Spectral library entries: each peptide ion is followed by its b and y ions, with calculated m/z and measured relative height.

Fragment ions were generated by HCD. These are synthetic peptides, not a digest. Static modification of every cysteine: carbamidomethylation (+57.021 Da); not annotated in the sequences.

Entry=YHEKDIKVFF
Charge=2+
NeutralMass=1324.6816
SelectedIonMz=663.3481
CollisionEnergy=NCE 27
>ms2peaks
1160.610 0.02 = b9
1025.567 0.34 = y8
1013.541 0.45 = b8
914.473 0.21 = b7
896.524 0.15 = y7
786.378 0.24 = b6
768.429 0.05 = y6
673.294 0.17 = b5
653.402 0.11 = y5
581.816 0.39 = y9++
580.809 1.00 = b9++
558.267 0.06 = b4
540.318 0.10 = y4
507.274 0.63 = b8++
457.740 0.18 = b7++
430.172 0.28 = b3
412.223 0.04 = y3
313.155 0.66 = y2
301.130 0.75 = b2
166.086 0.10 = y1

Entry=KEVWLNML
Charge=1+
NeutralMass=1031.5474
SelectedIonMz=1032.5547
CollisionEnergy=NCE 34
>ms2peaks
901.460 0.35 = b7
770.420 0.31 = b6
676.349 0.11 = y5
656.377 1.00 = b5
543.293 0.66 = b4
490.269 0.09 = y4
377.185 0.15 = y3
357.213 0.62 = b3
263.142 0.13 = y2
258.145 0.34 = b2

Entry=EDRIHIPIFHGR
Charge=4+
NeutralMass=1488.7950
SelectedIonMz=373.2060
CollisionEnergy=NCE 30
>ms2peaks
764.405 0.14 = b6
726.405 0.14 = y6
651.321 0.53 = b5
629.352 0.38 = y5
516.268 1.00 = y4
514.262 0.10 = b4
487.775 0.03 = b8++
431.233 0.07 = b7++
401.178 0.18 = b3
382.706 0.08 = b6++
369.199 0.46 = y3
363.706 0.44 = y6++
326.164 0.19 = b5++
315.180 0.08 = y5++
258.638 0.07 = y4++
242.806 0.04 = y6+++
232.140 0.33 = y2
185.103 0.14 = y3++
175.119 0.11 = y1

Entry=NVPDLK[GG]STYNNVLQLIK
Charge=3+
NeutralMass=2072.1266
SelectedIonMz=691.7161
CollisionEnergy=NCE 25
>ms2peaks
1292.721 0.03 = y11
1205.689 0.01 = y10
1104.641 0.01 = y9
941.578 0.03 = y8
930.515 1.00 = y15++
881.989 0.01 = y14++
827.535 0.02 = y7
824.475 0.02 = y13++
767.933 0.02 = y12++
713.492 0.02 = y6
623.807 0.03 = b10++
614.424 0.08 = y5
501.340 0.02 = y4
373.281 0.02 = y3
260.197 0.02 = y2
214.119 0.18 = b2
147.113 0.02 = y1